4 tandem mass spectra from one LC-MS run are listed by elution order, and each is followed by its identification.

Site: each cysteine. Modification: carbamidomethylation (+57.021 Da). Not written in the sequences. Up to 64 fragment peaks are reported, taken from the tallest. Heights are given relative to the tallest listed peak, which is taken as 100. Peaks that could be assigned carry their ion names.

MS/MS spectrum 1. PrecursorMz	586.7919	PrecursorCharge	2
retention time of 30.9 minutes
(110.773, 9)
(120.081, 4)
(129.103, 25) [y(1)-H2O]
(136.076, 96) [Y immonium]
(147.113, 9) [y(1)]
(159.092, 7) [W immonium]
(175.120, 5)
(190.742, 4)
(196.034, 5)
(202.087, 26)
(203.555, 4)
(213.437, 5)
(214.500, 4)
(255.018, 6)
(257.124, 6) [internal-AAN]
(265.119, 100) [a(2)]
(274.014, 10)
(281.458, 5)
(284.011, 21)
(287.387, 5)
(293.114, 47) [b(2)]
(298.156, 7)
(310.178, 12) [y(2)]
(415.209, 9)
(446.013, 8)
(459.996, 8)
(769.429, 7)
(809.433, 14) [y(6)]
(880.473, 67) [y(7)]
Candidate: YEAANWKYK
Est. probability: 98%
Chemical formula: C56H77N13O15 | Mass error: +2.6 ppm | Intensity explained: 72% | Precursor neutral mass: 1171.569 Da | Order not shown by the fragments: Y1-E2, A4-K7

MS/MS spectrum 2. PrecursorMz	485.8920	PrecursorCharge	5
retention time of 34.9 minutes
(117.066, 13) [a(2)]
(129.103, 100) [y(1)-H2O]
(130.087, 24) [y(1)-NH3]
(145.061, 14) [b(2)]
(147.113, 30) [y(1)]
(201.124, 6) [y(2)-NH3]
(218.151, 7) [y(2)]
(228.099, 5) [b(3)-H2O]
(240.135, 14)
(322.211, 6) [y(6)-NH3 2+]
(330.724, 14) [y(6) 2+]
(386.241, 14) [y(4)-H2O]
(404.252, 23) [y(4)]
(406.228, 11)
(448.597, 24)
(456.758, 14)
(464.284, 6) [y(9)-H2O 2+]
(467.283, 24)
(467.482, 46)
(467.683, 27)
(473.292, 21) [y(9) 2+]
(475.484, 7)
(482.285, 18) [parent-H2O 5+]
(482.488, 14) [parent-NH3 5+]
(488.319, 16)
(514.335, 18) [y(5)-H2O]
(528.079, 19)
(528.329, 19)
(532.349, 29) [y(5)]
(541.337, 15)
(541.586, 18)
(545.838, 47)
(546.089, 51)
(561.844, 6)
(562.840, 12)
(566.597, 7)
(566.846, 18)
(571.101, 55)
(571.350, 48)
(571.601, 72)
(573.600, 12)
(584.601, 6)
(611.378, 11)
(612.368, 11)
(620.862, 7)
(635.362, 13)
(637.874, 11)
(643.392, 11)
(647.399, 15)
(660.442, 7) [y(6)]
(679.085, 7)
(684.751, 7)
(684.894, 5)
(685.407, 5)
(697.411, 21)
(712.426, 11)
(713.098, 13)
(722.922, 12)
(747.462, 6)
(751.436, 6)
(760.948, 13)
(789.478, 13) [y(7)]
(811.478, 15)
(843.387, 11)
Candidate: GSTAVGVRGRDIVVLGVEKKSVAK
Est. probability: 90%
Chemical formula: C105H189N33O32 | Mass error: +2.5 ppm | Intensity explained: 32% | Precursor neutral mass: 2424.424 Da | Order not shown by the fragments: G1-S2, T3-L15, G16-V17, S21-V22

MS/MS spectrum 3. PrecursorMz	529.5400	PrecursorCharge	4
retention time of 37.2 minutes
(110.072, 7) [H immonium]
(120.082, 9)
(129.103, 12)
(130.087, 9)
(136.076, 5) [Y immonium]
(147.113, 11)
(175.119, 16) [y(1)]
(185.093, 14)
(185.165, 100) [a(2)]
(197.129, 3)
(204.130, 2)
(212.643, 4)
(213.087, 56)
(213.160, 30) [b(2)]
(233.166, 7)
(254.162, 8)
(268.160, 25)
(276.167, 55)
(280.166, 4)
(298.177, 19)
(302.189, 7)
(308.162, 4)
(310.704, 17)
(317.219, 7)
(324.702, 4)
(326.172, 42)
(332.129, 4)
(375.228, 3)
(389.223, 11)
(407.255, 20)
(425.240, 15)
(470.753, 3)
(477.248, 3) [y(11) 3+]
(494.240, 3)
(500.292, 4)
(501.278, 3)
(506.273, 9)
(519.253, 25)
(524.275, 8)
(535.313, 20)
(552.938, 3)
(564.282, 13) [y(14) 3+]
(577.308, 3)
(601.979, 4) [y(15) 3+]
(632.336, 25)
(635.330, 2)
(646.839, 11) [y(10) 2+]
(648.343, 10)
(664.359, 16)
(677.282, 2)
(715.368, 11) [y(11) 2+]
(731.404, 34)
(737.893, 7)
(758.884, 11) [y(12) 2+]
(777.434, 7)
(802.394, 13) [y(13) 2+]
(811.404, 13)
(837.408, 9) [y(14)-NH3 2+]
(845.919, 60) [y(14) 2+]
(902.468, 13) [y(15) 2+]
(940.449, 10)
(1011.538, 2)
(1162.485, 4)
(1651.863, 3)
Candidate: VIVLSSSHSYQRNDLQLR
Est. probability: 90%
Chemical formula: C91H151N29O29 | Mass error: +3.6 ppm | Intensity explained: 34% | Precursor neutral mass: 2114.131 Da | Order not shown by the fragments: V1-I2, S9-L17

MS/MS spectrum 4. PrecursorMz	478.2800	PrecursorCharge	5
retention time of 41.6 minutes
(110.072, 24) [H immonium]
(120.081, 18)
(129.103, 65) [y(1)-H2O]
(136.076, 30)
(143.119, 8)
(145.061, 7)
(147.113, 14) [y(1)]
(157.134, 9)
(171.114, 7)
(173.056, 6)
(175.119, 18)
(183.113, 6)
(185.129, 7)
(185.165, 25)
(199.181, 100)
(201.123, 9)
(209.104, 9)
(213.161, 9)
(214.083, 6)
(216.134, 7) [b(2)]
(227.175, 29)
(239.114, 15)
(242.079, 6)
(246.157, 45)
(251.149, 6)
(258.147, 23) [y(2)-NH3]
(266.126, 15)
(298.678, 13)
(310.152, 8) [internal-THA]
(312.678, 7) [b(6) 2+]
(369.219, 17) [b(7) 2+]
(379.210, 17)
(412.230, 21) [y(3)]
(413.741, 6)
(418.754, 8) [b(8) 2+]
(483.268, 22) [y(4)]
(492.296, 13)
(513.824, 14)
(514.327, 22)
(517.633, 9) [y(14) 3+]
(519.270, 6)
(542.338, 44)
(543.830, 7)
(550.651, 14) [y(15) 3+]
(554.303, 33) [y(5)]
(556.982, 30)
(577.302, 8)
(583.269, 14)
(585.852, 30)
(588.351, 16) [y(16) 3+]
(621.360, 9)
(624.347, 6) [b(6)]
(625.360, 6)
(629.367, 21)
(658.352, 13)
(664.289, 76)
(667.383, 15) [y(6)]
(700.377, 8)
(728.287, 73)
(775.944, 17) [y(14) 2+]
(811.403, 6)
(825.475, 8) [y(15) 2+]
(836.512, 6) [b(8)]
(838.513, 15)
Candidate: SKTHAVLVALKRAQSELAAHQK picked at isotope +1
Est. probability: 90%
Chemical formula: C104H180N34O30 | Intensity explained: 29% | Precursor neutral mass: 2386.364 Da (M+1 peak) | Order not shown by the fragments: S1-K2, T3-V6, A9-E16, H20-Q21

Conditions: Sample origin: Homo sapiens. Digested with trypsin. Fragmentation technique: HCD.